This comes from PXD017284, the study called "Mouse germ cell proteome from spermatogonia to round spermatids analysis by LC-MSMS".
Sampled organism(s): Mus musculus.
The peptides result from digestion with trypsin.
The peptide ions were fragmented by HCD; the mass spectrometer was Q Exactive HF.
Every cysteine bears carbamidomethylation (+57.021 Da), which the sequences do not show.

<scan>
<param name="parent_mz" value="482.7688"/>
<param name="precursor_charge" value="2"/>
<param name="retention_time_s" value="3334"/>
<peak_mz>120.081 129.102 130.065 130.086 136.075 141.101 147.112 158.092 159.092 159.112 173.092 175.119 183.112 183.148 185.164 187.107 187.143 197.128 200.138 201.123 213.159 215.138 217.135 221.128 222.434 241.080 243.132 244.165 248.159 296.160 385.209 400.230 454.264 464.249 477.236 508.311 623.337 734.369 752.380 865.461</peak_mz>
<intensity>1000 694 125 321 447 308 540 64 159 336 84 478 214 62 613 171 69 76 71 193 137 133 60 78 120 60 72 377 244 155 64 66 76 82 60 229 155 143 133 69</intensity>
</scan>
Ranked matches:
#1 VLEN(deam)FLTK - 99%
Chemical formula: C45H73N9O14; Calculated mass: 963.5277 Da; Share of listed intensity explained: 55%; From protein: E3 ubiquitin/ISG15 ligase TRIM25 (Trim25, Q61510); Protein positions: 445-452; Precursor neutral mass: 963.523 Da; Stretches of unproven order: F5-L6
Ion assignments: [(120.081, "imm. F"), (129.102, "y1-H2O"), (130.086, "y1-NH3"), (147.112, "y1"), (185.164, "a2"), (187.143, "int. LT-CO"), (197.128, "int. LT-H2O"), (213.159, "b2"), (215.138, "int. LT"), (243.132, "int. LE"), (248.159, "y2"), (477.236, "int. N(deam)FLT"), (508.311, "y4"), (623.337, "y5"), (734.369, "y6-H2O"), (752.380, "y6"), (865.461, "y7")]